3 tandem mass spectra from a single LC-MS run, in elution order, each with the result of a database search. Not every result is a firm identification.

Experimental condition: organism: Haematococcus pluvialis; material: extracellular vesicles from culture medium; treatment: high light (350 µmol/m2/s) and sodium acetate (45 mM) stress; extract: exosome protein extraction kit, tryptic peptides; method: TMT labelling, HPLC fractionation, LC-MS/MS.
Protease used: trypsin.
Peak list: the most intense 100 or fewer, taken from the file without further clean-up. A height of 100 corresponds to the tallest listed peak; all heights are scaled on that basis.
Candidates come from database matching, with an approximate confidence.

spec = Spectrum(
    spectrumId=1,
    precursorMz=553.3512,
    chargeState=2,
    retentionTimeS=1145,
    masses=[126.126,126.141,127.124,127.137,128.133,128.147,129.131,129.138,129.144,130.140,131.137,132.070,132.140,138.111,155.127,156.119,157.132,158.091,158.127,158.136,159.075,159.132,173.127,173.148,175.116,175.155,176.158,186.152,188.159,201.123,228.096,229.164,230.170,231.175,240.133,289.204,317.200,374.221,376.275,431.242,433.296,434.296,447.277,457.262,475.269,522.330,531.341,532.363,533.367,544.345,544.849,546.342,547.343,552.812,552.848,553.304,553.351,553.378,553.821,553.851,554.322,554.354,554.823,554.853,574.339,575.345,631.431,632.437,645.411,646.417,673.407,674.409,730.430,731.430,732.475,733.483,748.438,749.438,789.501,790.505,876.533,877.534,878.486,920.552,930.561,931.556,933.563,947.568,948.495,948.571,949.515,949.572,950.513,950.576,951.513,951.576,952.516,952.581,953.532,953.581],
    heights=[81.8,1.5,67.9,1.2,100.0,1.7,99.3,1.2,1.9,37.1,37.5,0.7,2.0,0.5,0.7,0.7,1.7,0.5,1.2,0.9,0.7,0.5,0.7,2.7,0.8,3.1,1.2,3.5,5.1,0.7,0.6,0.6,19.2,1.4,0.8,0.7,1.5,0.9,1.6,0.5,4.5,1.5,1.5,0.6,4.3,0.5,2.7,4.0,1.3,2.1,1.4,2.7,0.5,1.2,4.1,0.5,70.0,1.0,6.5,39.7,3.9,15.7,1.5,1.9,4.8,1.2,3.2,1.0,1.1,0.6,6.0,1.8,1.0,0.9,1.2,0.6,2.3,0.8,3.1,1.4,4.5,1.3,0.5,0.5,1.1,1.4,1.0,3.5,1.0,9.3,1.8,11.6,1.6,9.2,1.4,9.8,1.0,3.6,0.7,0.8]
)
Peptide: [TMT6plex]-SGTVVGK[TMT6plex]
Confidence: very high
Next best: n/a
Cleavages seen: 6 of 6
Termini: one end was not made by the enzyme
Fragment ions: 128.133 = reporter | 129.131 = reporter | 126.126 = reporter | 553.351 = prec^2 | 127.124 = reporter | 553.851 = prec^2 isotope | 131.137 = reporter | 130.140 = reporter | 230.170 = cleaved tag | 554.354 = prec^2 2nd isotope | 673.407 = b5 | 574.339 = b4 | 433.296 = y2 | 475.269 = b3 | 532.363 = y3 | 631.431 = y4 | 789.501 = y6 | 546.342 = a4 | 544.345 = prec-H2O^2 | 132.140 = reporter isotope | 554.853 = prec^2 3rd isotope | 129.144 = reporter | 674.409 = b5 isotope | 376.275 = y1 | 447.277 = a3 | 434.296 = y2 isotope | 317.200 = b1 | 790.505 = y6 isotope | 544.849 = prec-H2O^2 isotope | 231.175 = cleaved tag isotope | 533.367 = y3 isotope | 732.475 = y5 | 575.345 = b4 isotope | 127.137 = reporter | 129.138 = reporter | 645.411 = a5 | 730.430 = b6 | 632.437 = y4 isotope | 374.221 = b2 | 731.430 = b6 isotope | 289.204 = a1 | 646.417 = a5 isotope | 733.483 = y5 isotope | 457.262 = b3-H2O | 547.343 = a4 isotope

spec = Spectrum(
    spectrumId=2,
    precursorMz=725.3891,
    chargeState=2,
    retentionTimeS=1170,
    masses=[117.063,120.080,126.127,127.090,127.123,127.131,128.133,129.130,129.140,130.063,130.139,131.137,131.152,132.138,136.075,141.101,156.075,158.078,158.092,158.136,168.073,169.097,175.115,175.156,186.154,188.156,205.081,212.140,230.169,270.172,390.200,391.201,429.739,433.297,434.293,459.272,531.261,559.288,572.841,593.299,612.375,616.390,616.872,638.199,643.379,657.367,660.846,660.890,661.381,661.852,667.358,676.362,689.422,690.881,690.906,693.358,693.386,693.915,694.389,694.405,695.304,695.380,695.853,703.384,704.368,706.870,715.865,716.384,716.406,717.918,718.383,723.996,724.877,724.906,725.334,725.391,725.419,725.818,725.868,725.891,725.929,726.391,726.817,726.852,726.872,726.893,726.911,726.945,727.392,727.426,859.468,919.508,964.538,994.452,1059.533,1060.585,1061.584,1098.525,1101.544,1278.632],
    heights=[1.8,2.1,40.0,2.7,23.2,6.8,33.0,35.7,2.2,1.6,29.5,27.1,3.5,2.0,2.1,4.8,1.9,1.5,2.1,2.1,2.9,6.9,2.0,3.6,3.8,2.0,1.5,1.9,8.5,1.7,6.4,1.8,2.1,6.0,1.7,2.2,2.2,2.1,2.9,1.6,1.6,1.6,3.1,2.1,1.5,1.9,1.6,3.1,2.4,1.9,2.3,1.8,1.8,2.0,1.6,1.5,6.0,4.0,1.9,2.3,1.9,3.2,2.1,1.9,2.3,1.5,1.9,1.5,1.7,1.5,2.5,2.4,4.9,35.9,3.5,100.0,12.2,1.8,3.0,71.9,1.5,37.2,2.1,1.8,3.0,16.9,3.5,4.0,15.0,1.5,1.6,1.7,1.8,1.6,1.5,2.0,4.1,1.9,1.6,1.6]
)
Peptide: no reliable match

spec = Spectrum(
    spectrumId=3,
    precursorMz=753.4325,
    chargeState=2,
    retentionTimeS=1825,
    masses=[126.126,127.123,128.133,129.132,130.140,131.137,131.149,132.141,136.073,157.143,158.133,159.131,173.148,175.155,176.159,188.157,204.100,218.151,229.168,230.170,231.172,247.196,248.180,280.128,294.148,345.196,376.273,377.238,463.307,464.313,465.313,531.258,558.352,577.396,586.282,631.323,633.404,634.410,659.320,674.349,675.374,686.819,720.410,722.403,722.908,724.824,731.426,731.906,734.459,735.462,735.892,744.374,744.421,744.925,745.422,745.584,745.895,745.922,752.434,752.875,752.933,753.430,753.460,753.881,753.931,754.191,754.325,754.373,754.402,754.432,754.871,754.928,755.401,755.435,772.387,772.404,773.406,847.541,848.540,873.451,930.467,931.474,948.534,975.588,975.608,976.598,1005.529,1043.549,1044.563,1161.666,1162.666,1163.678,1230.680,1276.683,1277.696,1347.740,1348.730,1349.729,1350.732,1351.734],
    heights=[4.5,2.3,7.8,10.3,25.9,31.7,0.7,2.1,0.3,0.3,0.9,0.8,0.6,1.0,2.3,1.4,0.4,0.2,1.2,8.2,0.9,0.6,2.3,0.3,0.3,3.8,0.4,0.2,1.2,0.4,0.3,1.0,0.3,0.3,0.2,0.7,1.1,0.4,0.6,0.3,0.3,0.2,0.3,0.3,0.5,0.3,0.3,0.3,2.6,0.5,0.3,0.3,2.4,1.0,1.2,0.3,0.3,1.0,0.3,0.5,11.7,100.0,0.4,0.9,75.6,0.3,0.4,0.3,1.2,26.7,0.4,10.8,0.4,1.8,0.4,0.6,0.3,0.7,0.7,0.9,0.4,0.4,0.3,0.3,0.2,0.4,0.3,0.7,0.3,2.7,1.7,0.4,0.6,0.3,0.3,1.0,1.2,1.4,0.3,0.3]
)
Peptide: [TMT6plex]-N[Deamidated]GEQITGLSK[TMT6plex]
Confidence: very high
Next best: n/a
Cleavages seen: 8 of 9
Fragment ions: 753.430 = prec^2 | 753.931 = prec^2 isotope | 131.137 = reporter | 130.140 = reporter | 129.132 = reporter | 230.170 = cleaved tag | 128.133 = reporter | 126.126 = reporter | 345.196 = b1 | 1161.666 = y9 | 734.459 = y5 | 744.421 = prec-H2O^2 | 127.123 = reporter | 132.141 = reporter isotope | 1162.666 = y9 isotope | 463.307 = y2 | 745.422 = prec-H2O^2 2nd isotope | 633.404 = y4 | 745.922 = prec-H2O^2 3rd isotope | 744.925 = prec-H2O^2 isotope | 531.258 = b3 | 873.451 = b6 | 231.172 = cleaved tag isotope | 631.323 = a4 | 1043.549 = b8 | 131.149 = reporter | 848.540 = y6 isotope | 847.541 = y6 | 772.404 = b5 | 659.320 = b4 | 735.462 = y5 isotope | 930.467 = b7 | 634.410 = y4 isotope | 1163.678 = y9 2nd isotope | 931.474 = b7 isotope | 464.313 = y2 isotope | 376.273 = y1 | 773.406 = b5 isotope | 465.313 = y2 2nd isotope | 975.608 = y7